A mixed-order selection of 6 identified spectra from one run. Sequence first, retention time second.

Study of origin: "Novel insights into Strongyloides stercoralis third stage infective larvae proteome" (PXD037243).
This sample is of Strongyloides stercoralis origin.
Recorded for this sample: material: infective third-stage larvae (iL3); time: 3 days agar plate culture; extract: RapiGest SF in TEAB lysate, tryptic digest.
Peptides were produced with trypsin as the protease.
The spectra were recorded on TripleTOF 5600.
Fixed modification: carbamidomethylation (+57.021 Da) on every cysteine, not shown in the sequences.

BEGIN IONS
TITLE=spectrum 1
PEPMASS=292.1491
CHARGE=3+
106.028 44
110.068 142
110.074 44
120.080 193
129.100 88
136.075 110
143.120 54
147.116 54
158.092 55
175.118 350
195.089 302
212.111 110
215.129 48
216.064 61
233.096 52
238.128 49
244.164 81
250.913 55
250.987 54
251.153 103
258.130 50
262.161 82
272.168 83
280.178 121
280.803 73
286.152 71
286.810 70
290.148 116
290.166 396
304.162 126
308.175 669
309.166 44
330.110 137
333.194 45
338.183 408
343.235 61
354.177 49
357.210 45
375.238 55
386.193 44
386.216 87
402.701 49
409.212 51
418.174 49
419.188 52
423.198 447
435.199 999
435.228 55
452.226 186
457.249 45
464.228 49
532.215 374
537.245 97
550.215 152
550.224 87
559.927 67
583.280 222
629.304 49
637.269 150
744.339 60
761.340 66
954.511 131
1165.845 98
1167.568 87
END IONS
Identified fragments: 175.118 y1, 338.183 y2, 452.226 y3, 195.089 b2, 308.175 b3, 423.198 b4, 537.245 b5, 158.092 y1-NH3, 435.199 y3-NH3, 550.224 y4-NH3, 290.166 b3-H2O, 280.178 a3, 136.075 imm(Y)
Match: HGLDNYR
Confidence: 0.90
Runners-up: nothing close
tR = 3.8 min

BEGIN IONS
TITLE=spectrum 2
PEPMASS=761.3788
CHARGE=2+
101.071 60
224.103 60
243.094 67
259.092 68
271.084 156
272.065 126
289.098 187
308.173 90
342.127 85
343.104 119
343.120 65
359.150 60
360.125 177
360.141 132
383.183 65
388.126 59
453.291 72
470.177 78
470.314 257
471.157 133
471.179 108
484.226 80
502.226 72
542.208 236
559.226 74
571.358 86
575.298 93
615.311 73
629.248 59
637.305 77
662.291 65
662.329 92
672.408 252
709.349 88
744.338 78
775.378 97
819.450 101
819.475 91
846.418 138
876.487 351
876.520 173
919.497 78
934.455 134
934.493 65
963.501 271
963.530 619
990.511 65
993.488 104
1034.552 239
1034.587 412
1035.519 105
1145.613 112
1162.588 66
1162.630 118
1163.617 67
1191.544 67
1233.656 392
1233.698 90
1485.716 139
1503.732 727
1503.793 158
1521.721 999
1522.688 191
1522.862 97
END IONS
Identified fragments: 470.314 y4, 571.358 y5, 672.408 y6, 819.475 y7, 876.487 y8, 963.530 y9, 1034.552 y10, 1162.630 y11, 1233.656 y12, 289.098 b2, 559.226 b5, 1145.613 y11-NH3, 271.084 b2-H2O, 272.065 b2-NH3, 342.127 b3-H2O, 343.104 b3-NH3, 470.177 b4-H2O, 471.157 b4-NH3, 542.208 b5-NH3, 101.071 a1
Match: QCAQASGFTTPVVR
Confidence: 0.99
Runners-up: nothing close
tR = 10.1 min

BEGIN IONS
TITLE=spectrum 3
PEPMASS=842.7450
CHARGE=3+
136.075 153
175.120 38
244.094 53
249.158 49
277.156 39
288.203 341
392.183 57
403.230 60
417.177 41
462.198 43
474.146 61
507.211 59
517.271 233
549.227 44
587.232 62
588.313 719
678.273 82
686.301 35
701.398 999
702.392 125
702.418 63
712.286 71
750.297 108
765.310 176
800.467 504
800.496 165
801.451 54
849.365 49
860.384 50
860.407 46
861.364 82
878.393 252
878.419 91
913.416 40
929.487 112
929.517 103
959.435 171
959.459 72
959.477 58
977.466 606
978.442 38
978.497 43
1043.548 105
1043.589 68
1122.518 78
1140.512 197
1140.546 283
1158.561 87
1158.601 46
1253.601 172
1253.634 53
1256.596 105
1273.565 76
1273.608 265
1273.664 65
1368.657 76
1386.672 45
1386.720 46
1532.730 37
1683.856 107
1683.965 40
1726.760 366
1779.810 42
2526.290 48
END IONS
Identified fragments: 175.120 y1, 288.203 y2, 403.230 y3, 517.271 y4, 588.313 y5, 701.398 y6, 800.467 y7, 929.517 y8, 1043.548 y9, 1158.561 y10, 1273.608 y11, 1386.672 y12, 549.227 b5, 765.310 b7, 878.393 b8, 977.466 b9, 1140.512 b10, 1253.601 b11, 1368.657 b12, 1726.760 b15, 1140.546 y10-H2O, 1256.596 y11-NH3, 1532.730 y13-NH3, 417.177 b4-H2O, 860.384 b8-H2O, 861.364 b8-NH3, 959.459 b9-H2O, 1122.518 b10-H2O, 244.094 int. NE, 277.156 int. YL, 392.183 int. YLD, 462.198 int. PSYN, 474.146 int. DDNE, 507.211 int. YLDD, 678.273 int. PSYNTD, 136.075 imm(Y)
Match: SPSYNTDIVYLDDNEVLANDLR
Confidence: 0.99
Runners-up: nothing close
tR = 17.1 min

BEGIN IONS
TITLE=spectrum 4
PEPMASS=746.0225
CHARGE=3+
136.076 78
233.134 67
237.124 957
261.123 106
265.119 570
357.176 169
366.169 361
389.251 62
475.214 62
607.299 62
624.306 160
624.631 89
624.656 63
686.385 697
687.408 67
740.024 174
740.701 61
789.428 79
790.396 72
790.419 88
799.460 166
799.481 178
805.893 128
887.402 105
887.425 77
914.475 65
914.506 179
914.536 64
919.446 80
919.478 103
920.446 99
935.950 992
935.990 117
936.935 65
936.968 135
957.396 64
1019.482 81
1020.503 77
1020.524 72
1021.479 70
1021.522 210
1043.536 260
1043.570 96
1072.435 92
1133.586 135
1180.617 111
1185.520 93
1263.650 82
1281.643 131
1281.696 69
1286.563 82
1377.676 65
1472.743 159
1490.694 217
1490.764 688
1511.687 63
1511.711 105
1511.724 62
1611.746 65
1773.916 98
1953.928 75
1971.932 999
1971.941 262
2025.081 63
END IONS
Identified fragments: 389.251 y3, 686.385 y6, 799.460 y7, 914.506 y8, 1043.536 y9, 1180.617 y10, 1281.643 y11, 1511.687 y13, 805.893 y14 2+, 887.425 y15 2+, 935.950 y16 2+, 1971.932 y17, 265.119 b2, 366.169 b3, 1263.650 y11-H2O, 1953.928 y17-H2O, 237.124 a2, 740.024 precursor-H2O 3+, 261.123 int. PY, 136.076 imm(Y)
Match: TYTPYVDDTHEDLPAELTR
Confidence: 0.99
Runners-up: nothing close
tR = 13.0 min

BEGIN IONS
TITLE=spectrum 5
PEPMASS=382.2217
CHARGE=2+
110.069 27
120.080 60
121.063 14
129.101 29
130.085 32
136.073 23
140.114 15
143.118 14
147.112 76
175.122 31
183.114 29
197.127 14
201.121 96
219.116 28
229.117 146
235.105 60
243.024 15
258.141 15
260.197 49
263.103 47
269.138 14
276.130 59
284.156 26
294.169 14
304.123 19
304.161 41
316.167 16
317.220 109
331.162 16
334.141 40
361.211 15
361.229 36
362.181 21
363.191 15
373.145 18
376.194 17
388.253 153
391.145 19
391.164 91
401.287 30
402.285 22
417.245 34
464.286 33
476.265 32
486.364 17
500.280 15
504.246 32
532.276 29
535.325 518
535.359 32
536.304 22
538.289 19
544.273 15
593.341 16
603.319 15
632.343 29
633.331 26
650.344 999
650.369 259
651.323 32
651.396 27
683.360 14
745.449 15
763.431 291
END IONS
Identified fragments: 147.112 y1, 260.197 y2, 317.220 y3, 388.253 y4, 535.325 y5, 650.344 y6, 229.117 b2, 376.194 b3, 504.246 b5, 129.101 y1-H2O, 130.085 y1-NH3, 632.343 y6-H2O, 633.331 y6-NH3, 201.121 a2, 763.431 precursor, 235.105 int. DF-CO, 263.103 int. DF, 334.141 int. DFA, 391.164 int. DFAG, 120.080 imm(F)
Match: IDFAGLK
Confidence: 0.99
Runners-up: nothing close
tR = 11.1 min

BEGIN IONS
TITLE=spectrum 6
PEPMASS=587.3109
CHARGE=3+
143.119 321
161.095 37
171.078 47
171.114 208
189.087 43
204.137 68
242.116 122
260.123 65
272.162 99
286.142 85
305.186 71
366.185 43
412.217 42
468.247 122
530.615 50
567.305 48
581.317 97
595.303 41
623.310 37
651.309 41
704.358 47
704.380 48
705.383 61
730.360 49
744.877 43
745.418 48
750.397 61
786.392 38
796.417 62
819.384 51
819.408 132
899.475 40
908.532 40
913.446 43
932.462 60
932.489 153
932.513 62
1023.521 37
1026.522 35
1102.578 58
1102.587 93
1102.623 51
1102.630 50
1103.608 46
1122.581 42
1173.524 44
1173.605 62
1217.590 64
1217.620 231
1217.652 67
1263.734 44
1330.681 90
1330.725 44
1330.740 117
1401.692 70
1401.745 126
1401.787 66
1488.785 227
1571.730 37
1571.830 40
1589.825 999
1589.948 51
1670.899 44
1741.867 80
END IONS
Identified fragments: 204.137 y2, 305.186 y3, 468.247 y4, 567.305 y5, 704.380 y6, 819.408 y7, 932.489 y8, 1102.587 y10, 1217.620 y11, 1330.681 y12, 1401.745 y13, 1488.785 y14, 744.877 y14 2+, 1589.825 y15, 530.615 y15 3+, 171.114 b2, 272.162 b3, 1571.830 y15-H2O, 786.392 y15-H2O 2+, 1670.899 y16-H2O, 412.217 b5-H2O, 143.119 a2, 581.317 precursor-H2O 3+, 171.078 int. TS-H2O, 189.087 int. TS, 242.116 int. TSA-H2O, 260.123 int. TSA, 286.142 int. LDG
Match: AVTSALDGLLDHVYTGK
Confidence: 0.99
Runners-up: nothing close
tR = 17.1 min